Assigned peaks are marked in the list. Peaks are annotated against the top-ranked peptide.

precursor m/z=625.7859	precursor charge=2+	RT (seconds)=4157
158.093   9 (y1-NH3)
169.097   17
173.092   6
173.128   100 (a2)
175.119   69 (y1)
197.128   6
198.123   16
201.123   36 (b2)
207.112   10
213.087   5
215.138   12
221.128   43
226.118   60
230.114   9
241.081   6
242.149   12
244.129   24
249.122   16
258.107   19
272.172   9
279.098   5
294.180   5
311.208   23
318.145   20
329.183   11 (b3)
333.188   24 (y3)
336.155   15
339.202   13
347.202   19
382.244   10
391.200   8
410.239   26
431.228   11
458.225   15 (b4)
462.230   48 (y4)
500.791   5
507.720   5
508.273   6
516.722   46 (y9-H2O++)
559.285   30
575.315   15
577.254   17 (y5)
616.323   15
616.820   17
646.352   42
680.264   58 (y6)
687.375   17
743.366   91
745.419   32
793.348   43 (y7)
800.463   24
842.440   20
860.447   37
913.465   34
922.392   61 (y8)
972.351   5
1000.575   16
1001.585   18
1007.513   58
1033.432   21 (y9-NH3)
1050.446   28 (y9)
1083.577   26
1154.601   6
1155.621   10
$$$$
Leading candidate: SLQEICDEGTR - 99%
Modified residues: none | Chemical formula: C49H83N15O21S | Error: -2.9 ppm | Intensity explained: 38% | Bonds covered: 8 of 10 | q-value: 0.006 | Protein: Fumarate hydratase class I (SPO1498, Q5LTB6) | Taxon: Ruegeria pomeroyi | Precursor neutral mass: 1249.557 Da | Order taken from the database: S1-L2, G9-T10

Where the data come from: Species in the dataset: Alteromonas macleodii and Ruegeria pomeroyi DSS-3. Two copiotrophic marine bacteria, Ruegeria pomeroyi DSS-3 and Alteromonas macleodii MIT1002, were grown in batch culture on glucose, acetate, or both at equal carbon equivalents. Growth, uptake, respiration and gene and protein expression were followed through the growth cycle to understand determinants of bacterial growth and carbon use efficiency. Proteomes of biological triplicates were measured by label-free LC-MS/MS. Sample details: strain: DSS-3; material: cells; medium: acetate. Proteolysis was carried out with trypsin. Measured on Orbitrap Fusion.